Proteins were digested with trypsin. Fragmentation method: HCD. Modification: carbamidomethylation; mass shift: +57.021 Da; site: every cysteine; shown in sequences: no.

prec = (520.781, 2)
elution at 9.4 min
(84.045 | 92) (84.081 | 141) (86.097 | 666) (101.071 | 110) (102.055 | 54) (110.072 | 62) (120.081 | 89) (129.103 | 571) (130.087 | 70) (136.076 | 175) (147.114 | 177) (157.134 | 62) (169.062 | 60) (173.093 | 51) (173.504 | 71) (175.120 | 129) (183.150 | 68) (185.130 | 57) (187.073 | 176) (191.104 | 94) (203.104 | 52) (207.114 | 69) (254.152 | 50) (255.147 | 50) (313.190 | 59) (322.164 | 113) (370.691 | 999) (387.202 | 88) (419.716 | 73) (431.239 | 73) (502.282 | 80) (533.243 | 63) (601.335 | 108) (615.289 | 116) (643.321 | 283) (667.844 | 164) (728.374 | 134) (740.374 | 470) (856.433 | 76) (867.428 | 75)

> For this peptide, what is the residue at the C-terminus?
Arginine, written R.

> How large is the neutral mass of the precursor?
(m/z − 1.00728) × 2 = 1039.547 Da.

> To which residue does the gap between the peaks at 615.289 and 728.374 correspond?
Gap: 113.085 | Match: leucine or isoleucine (L/I) | Residue mass: 113.084

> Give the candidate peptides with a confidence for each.
LAQLNNPDR 0.99

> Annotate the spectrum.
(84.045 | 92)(imm Q-NH3) (84.081 | 141)(n/a) (86.097 | 666)(imm L/I) (101.071 | 110)(imm Q) (102.055 | 54)(n/a) (110.072 | 62)(n/a) (120.081 | 89)(n/a) (129.103 | 571)(n/a) (130.087 | 70)(n/a) (136.076 | 175)(n/a) (147.114 | 177)(n/a) (157.134 | 62)(a2) (169.062 | 60)(n/a) (173.093 | 51)(n/a) (173.504 | 71)(n/a) (175.120 | 129)(y1) (183.150 | 68)(n/a) (185.130 | 57)(b2) (187.073 | 176)(n/a) (191.104 | 94)(n/a) (203.104 | 52)(n/a) (207.114 | 69)(n/a) (254.152 | 50)(n/a) (255.147 | 50)(n/a) (313.190 | 59)(b3) (322.164 | 113)(n/a) (370.691 | 999)(n/a) (387.202 | 88)(y3) (419.716 | 73)(y7-H2O++) (431.239 | 73)(n/a) (502.282 | 80)(n/a) (533.243 | 63)(n/a) (601.335 | 108)(n/a) (615.289 | 116)(y5) (643.321 | 283)(n/a) (667.844 | 164)(n/a) (728.374 | 134)(y6) (740.374 | 470)(n/a) (856.433 | 76)(y7) (867.428 | 75)(n/a)

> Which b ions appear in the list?
b2 and b3.

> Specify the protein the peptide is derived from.
Anthranilate synthase component 1 (TRP2, P00899), residues 49 to 57.

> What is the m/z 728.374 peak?
You are looking at y6 at m/z 728.374, which corresponds to the last 6 residues (LNNPDR), charge 1+.

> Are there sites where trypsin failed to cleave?
Zero missed sites.